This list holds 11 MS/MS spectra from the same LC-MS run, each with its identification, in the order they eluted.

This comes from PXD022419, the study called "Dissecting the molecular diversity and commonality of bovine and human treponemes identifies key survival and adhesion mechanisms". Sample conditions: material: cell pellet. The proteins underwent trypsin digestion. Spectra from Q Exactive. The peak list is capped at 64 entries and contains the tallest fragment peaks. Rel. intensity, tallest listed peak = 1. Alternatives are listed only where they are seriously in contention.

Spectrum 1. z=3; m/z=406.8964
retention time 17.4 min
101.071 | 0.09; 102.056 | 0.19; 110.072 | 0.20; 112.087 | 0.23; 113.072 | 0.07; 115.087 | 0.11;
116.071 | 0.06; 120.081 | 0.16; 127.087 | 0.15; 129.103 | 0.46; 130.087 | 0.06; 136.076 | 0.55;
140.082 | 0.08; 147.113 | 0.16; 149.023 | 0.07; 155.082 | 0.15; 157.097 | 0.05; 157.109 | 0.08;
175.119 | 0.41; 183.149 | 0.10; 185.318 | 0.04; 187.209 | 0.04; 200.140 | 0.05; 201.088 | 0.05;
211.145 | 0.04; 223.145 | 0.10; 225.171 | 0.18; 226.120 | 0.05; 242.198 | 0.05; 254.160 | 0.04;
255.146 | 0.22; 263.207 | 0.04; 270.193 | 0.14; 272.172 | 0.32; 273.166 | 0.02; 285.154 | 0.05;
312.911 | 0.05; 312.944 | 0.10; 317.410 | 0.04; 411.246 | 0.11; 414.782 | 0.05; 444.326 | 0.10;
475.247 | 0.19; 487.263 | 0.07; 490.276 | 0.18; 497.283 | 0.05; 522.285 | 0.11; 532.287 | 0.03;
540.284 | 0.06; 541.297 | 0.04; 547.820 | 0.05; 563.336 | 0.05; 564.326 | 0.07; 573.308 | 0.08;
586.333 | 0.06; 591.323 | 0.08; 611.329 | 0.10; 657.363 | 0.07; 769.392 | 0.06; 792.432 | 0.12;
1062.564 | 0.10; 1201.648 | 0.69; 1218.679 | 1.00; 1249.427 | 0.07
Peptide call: RIYGTAERPR [99%]
Share of listed intensity explained: 49%
Backbone bonds with an ion: 6 of 9
Identified fragments:
175.119,y1+ +R
272.172,y2+ +P
475.247,y8++
1062.564,y9+ +I
270.193,b2+ +RI
490.276,b4+ +YG
591.323,b5+ +T
157.109,y1-H2O+
254.160,y2-H2O+
255.146,y2-NH3+
411.246,y3-NH3+
540.284,y4-NH3+
611.329,y5-NH3+
769.392,y7-NH3+
127.087,b2-NH3++
242.198,a2+
1218.679,precursor+
102.056,E immonium
112.087,R-NH3 immonium
136.076,Y immonium

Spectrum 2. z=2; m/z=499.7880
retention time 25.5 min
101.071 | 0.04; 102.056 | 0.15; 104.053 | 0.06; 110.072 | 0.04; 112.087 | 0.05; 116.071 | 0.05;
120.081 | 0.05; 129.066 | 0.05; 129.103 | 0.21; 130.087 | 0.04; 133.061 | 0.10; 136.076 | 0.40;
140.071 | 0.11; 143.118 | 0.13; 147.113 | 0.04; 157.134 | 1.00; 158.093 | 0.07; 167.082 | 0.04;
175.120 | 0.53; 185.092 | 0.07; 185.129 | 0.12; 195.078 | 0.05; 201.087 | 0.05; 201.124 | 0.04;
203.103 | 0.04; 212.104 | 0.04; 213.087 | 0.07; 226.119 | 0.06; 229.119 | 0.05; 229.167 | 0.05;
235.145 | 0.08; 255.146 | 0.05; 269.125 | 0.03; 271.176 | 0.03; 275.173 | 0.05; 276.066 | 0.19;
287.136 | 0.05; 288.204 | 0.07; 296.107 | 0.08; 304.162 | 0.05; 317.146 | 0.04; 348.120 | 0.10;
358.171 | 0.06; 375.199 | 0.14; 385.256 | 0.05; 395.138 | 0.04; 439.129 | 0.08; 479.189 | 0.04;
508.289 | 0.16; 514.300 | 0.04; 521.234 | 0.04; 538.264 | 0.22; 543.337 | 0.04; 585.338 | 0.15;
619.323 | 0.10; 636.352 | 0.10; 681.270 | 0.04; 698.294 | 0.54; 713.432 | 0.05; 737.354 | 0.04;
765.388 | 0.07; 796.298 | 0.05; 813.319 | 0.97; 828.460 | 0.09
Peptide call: GIDKAELPR [90%]
Share of listed intensity explained: 18%
Backbone bonds with an ion: 6 of 8
Identified fragments:
175.120,y1+ +R
385.256,y3+ +LP
514.300,y4+ +E
585.338,y5+ +A
713.432,y6+ +K
828.460,y7+ +D
158.093,y1-NH3+
255.146,y2-NH3+
143.118,a2+
102.056,E immonium
112.087,R-NH3 immonium
Probable co-eluting peptide: AIDC(cam)YAER, charge 2, m/z 499.23; its peaks: b2+ 185.129, y2+ 304.162, y3+ 375.199, y4+ 538.264, y5+ 698.294, y6+ 813.319

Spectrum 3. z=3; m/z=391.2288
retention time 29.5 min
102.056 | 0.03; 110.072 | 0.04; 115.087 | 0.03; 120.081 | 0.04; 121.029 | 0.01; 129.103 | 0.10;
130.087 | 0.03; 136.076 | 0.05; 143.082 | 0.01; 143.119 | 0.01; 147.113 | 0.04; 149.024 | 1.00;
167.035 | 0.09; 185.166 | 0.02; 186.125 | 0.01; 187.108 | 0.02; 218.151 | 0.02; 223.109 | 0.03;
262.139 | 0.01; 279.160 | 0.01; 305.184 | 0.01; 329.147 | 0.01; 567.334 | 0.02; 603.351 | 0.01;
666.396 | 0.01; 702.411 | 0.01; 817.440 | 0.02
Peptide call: AAVLDVNVKDK [90%]
Share of listed intensity explained: 17%
Backbone bonds with an ion: 6 of 10
Identified fragments:
147.113,y1+ +K
262.139,y2+ +D
603.351,y5+ +NVK
702.411,y6+ +V
817.440,y7+ +D
143.082,b2+ +AA
129.103,y1-H2O+
130.087,y1-NH3+
187.108,y3-NH3++
115.087,a2+

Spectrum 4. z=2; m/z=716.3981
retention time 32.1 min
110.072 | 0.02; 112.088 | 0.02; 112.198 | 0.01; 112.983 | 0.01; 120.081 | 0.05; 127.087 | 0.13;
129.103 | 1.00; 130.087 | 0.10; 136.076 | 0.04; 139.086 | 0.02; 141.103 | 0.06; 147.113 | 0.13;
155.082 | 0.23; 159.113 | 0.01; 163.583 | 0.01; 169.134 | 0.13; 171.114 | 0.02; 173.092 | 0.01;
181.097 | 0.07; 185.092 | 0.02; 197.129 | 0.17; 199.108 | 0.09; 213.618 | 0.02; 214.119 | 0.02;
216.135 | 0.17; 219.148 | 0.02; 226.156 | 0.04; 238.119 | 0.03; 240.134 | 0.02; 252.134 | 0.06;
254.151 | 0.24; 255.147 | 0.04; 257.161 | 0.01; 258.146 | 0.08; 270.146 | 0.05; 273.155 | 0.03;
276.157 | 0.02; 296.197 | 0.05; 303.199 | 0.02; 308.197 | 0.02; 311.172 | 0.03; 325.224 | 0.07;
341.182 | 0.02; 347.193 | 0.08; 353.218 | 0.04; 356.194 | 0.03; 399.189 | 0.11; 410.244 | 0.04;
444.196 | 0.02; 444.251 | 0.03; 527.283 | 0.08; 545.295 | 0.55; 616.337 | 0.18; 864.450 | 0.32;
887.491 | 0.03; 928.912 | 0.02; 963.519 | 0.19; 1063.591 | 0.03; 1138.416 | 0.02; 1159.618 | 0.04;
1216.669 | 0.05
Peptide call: SKGPVVFTAPTAEK [99%]
Share of listed intensity explained: 85%
Backbone bonds with an ion: 9 of 13
Identified fragments:
147.113,y1+ +K
276.157,y2+ +E
347.193,y3+ +A
545.295,y5+ +PT
616.337,y6+ +A
864.450,y8+ +FT
963.519,y9+ +V
1216.669,y12+ +GPV
216.135,b2+ +SK
273.155,b3+ +G
887.491,b9+
444.251,b9++
129.103,y1-H2O+
130.087,y1-NH3+
258.146,y2-H2O+
527.283,y5-H2O+
199.108,b2-NH3+
255.147,b3-H2O+
127.087,int. GP-CO
155.082,int. GP
169.134,int. PV-CO
173.092,int. TA
197.129,int. PV
252.134,int. TAP-H2O
254.151,int. GPV
270.146,int. TAP
296.197,int. PVV
341.182,int. APTA
353.218,int. GPVV
399.189,int. PTAE
120.081,F immonium

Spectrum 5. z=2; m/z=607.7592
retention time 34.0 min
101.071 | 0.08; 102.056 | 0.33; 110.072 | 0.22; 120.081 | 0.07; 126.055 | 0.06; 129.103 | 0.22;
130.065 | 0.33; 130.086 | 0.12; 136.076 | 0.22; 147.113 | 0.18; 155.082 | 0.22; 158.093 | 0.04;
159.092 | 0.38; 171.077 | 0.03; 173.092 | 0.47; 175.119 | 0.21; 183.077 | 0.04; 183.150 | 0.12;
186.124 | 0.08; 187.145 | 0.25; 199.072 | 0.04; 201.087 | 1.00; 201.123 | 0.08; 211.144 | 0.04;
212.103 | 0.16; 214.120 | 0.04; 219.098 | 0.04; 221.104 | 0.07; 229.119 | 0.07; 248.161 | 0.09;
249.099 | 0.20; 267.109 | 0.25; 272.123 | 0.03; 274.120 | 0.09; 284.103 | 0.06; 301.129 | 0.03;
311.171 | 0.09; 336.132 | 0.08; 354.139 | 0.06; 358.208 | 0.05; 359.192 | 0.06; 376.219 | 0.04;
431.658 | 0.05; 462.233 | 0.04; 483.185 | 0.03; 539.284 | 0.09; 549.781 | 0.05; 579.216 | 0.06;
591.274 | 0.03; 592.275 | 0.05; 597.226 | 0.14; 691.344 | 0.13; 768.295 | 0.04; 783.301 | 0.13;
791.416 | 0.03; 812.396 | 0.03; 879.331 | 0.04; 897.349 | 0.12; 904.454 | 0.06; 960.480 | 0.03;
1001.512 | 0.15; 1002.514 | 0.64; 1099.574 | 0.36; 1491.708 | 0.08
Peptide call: EHSENWNVEA [99%]
Share of listed intensity explained: 35%
Backbone bonds with an ion: 7 of 9
Identified fragments:
219.098,y2+ +EA
267.109,b2+ +EH
354.139,b3+ +S
483.185,b4+ +E
597.226,b5+ +N
783.301,b6+ +W
897.349,b7+ +N
201.087,y2-H2O+
249.099,b2-H2O+
336.132,b3-H2O+
579.216,b5-H2O+
879.331,b7-H2O+
102.056,a1+
110.072,H immonium
159.092,W immonium
Probable co-eluting peptide: AEAESWYQTK, charge 2, m/z 606.78; its peaks: y1+ 147.113, y2+ 248.161, b3+ 272.123, y3+ 376.219, y4+ 539.284, y6+ 812.396

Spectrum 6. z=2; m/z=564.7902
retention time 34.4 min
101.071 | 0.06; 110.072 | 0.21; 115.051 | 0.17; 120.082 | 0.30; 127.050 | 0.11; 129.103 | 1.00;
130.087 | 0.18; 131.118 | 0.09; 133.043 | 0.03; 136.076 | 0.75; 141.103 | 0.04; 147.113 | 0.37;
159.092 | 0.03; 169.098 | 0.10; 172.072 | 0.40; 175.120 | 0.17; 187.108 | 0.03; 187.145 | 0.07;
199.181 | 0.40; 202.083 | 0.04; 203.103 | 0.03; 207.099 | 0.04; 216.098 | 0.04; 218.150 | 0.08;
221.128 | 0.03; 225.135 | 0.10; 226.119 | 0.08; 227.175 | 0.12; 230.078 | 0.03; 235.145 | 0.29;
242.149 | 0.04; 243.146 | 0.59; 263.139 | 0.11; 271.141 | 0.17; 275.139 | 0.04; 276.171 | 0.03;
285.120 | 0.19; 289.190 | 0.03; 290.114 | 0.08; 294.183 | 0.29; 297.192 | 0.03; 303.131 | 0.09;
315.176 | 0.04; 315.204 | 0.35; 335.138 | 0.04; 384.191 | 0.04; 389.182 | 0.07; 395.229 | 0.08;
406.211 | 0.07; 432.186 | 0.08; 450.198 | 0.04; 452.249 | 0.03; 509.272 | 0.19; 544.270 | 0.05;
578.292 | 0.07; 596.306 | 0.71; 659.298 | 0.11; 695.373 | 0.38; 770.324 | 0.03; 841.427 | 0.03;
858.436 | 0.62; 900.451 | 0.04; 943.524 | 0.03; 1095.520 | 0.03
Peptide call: GGGVYVSGGTFK [99%]
Share of listed intensity explained: 69%
Backbone bonds with an ion: 10 of 11
Identified fragments:
147.113,y1+ +K
294.183,y2+ +F
395.229,y3+ +T
452.249,y4+ +G
509.272,y5+ +G
596.306,y6+ +S
695.373,y7+ +V
858.436,y8+ +Y
115.051,b2+ +GG
172.072,b3+ +G
271.141,b4+ +V
129.103,y1-H2O+
130.087,y1-NH3+
276.171,y2-H2O+
578.292,y6-H2O+
243.146,a4+
169.098,int. VS-H2O
187.108,int. VS
202.083,int. SGG
216.098,int. GGT
235.145,int. VY-CO
263.139,int. VY
303.131,int. SGGT
120.082,F immonium
136.076,Y immonium

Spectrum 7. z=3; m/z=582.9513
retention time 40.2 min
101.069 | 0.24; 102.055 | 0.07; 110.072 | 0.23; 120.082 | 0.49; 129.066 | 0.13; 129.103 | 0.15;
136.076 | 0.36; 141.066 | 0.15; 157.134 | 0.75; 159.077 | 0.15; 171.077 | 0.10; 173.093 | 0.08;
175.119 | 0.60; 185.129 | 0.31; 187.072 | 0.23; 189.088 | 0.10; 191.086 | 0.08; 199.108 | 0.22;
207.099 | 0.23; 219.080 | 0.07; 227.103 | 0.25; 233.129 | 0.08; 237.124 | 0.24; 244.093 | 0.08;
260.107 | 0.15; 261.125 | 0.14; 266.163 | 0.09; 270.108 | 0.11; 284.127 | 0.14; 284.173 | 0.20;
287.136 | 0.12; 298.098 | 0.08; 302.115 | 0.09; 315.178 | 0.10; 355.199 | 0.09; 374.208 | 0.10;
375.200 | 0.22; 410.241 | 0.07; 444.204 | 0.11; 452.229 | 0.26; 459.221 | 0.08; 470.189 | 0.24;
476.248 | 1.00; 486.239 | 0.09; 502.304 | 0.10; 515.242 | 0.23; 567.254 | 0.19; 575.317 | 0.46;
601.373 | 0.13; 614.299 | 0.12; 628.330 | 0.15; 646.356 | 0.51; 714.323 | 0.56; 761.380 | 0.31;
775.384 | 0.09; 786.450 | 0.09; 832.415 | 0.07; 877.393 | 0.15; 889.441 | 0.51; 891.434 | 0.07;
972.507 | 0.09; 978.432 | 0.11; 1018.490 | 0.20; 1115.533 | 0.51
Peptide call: ALTSMQPEGADAVTAER [99%]
Share of listed intensity explained: 60%
Backbone bonds with an ion: 11 of 16
Identified fragments:
175.119,y1+ +R
375.200,y3+ +AE
476.248,y4+ +T
575.317,y5+ +V
646.356,y6+ +A
761.380,y7+ +D
832.415,y8+ +A
889.441,y9+ +G
1018.490,y10+ +E
1115.533,y11+ +P
185.129,b2+ +AL
287.136,y2-NH3+
459.221,y4-NH3+
355.199,b4-H2O+
486.239,b5-H2O+
614.299,b6-H2O+
157.134,a2+
129.066,int. GA
159.077,int. EG-CO
171.077,int. TS-H2O
173.093,int. TA
187.072,int. EG
189.088,int. TS
191.086,int. SM-CO
199.108,int. PE-CO
219.080,int. SM
227.103,int. PE
244.093,int. GAD
260.107,int. MQ
284.127,int. PEG
470.189,int. PEGAD
102.055,E immonium
Probable co-eluting peptide: KPYLVGQADFIAC(cam)HK, charge 3, m/z 582.97; its peaks: y2+ 284.173, y3+ 444.204, b4+ 502.304, y4+ 515.242, b5+ 601.373, y5+ 628.330, b7+ 786.450

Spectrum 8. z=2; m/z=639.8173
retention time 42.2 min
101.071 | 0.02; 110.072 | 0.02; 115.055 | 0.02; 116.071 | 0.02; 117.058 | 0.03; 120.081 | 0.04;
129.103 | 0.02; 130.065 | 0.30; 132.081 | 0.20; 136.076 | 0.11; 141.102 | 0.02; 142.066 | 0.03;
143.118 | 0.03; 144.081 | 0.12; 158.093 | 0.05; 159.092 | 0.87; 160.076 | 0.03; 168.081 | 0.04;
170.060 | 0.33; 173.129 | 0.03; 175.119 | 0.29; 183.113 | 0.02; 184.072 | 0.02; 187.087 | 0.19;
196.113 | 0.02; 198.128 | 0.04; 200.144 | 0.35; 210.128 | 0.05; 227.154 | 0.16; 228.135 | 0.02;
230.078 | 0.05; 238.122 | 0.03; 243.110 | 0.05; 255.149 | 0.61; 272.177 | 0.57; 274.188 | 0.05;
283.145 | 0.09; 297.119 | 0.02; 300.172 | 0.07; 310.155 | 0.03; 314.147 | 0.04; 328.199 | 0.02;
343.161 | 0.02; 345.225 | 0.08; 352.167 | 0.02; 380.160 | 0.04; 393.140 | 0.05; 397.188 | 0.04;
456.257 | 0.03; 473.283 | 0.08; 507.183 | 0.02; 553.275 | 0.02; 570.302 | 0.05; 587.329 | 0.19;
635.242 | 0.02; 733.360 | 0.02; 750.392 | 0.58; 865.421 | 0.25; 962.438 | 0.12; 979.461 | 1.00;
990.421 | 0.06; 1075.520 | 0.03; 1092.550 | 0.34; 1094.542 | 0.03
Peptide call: WLNDYNQAVR [99%]
Share of listed intensity explained: 62%
Backbone bonds with an ion: 9 of 9
Identified fragments:
175.119,y1+ +R
274.188,y2+ +V
345.225,y3+ +A
473.283,y4+ +Q
587.329,y5+ +N
750.392,y6+ +Y
865.421,y7+ +D
979.461,y8+ +N
1092.550,y9+ +L
300.172,b2+ +WL
158.093,y1-NH3+
328.199,y3-NH3+
456.257,y4-NH3+
570.302,y5-NH3+
733.360,y6-NH3+
962.438,y8-NH3+
1075.520,y9-NH3+
397.188,b3-NH3+
272.177,a2+
228.135,int. LN
230.078,int. ND
243.110,int. NQ
314.147,int. NQA
343.161,int. LND
393.140,int. NDY
507.183,int. NDYN
101.071,Q immonium
136.076,Y immonium
159.092,W immonium

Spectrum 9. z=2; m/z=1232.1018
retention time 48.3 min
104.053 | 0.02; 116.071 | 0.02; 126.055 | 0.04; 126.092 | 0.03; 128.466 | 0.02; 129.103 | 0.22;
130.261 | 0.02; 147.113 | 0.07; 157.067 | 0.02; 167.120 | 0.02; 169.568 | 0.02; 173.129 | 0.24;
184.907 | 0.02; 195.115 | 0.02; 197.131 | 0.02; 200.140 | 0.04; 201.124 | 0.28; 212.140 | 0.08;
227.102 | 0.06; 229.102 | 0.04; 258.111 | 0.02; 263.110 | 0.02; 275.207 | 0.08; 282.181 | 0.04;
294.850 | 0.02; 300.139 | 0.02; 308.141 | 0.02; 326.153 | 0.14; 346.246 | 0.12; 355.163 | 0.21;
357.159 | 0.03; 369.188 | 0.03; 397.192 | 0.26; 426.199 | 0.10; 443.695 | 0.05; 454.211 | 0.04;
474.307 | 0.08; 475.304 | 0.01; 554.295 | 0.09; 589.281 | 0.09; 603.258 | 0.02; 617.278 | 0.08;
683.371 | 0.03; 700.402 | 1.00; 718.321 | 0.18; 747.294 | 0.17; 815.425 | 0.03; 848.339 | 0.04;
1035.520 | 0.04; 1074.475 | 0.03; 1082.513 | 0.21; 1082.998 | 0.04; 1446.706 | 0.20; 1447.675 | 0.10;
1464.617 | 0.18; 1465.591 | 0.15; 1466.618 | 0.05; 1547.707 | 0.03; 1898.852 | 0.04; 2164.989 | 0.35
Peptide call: SIVPPMAGYTPGEGAGYDPEQAKK [90%]
Share of listed intensity explained: 68%
Backbone bonds with an ion: 11 of 23
Identified fragments:
147.113,y1+ +K
275.207,y2+ +K
346.246,y3+ +A
474.307,y4+ +Q
700.402,y6+ +PE
815.425,y7+ +D
1035.520,y9+ +GY
1446.706,y14+
1547.707,y15+ +T
1082.513,y21++
201.124,b2+ +SI
129.103,y1-H2O+
683.371,y6-NH3+
282.181,b3-H2O+
173.129,a2+
167.120,int. PP-CO
195.115,int. PP
197.131,int. VP
200.140,int. AK
227.102,int. PE
229.102,int. PM
258.111,int. EQ
300.139,int. PMA
326.153,int. PPM
355.163,int. PEQ
357.159,int. PMAG
397.192,int. PPMA
426.199,int. PEQA
454.211,int. PPMAG
554.295,int. PEQAK
617.278,int. PPMAGY
104.053,M immonium

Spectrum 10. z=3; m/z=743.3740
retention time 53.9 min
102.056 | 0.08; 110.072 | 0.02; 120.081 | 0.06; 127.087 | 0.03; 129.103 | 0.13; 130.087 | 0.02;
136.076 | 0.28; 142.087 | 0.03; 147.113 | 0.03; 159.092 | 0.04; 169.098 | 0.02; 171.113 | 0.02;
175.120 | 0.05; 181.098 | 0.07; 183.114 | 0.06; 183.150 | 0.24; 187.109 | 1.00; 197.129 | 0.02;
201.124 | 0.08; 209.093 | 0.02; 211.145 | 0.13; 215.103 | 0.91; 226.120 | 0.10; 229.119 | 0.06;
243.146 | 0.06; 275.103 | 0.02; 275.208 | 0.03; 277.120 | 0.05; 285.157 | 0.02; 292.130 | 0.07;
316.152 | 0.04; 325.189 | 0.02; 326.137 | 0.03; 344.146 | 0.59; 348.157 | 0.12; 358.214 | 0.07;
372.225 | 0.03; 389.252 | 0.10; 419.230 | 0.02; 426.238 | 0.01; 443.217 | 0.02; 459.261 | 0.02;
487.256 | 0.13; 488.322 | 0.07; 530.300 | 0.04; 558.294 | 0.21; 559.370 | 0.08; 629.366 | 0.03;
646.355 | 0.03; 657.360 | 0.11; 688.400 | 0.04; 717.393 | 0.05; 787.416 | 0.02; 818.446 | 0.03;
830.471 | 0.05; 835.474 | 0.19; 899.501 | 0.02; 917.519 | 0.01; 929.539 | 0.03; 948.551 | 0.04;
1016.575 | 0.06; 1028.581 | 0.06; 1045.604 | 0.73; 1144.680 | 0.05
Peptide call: YQVYDWDNKSVLASGVVER [90%]
Share of listed intensity explained: 12%
Backbone bonds with an ion: 8 of 18
Identified fragments:
175.120,y1+ +R
646.355,y6+
717.393,y7+ +A
830.471,y8+ +L
929.539,y9+ +V
1016.575,y10+ +S
1144.680,y11+ +K
292.130,b2+ +YQ
275.103,b2-NH3+
102.056,E immonium
136.076,Y immonium
159.092,W immonium

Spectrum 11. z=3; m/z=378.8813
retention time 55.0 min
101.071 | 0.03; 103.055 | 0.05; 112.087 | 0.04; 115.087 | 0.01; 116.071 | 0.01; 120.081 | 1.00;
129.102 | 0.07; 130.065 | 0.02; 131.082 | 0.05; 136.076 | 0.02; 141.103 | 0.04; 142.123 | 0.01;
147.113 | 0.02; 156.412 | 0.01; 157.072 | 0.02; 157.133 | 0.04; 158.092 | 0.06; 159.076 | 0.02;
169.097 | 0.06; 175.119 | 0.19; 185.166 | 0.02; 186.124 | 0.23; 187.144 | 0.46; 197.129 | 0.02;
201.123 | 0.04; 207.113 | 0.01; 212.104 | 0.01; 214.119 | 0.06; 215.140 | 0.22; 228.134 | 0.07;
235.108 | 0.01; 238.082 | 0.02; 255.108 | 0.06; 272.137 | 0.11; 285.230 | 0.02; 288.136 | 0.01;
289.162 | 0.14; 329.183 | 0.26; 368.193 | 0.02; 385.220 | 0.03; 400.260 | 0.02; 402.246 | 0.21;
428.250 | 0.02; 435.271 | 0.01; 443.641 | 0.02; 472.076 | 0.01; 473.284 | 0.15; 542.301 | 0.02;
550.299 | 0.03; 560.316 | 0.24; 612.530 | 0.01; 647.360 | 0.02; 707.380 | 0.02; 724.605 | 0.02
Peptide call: TINVFSALNR [99%]
Share of listed intensity explained: 83%
Backbone bonds with an ion: 8 of 9
Identified fragments:
175.119,y1+ +R
289.162,y2+ +N
402.246,y3+ +L
473.284,y4+ +A
560.316,y5+ +S
707.380,y6+ +F
215.140,b2+ +TI
329.183,b3+ +N
428.250,b4+ +V
158.092,y1-NH3+
272.137,y2-NH3+
385.220,y3-NH3+
542.301,y5-H2O+
197.129,b2-H2O+
187.144,a2+
131.082,int. SA-CO
159.076,int. SA
186.124,int. NV-CO
207.113,int. FS-CO
214.119,int. NV
228.134,int. IN
235.108,int. FS
112.087,R-NH3 immonium
120.081,F immonium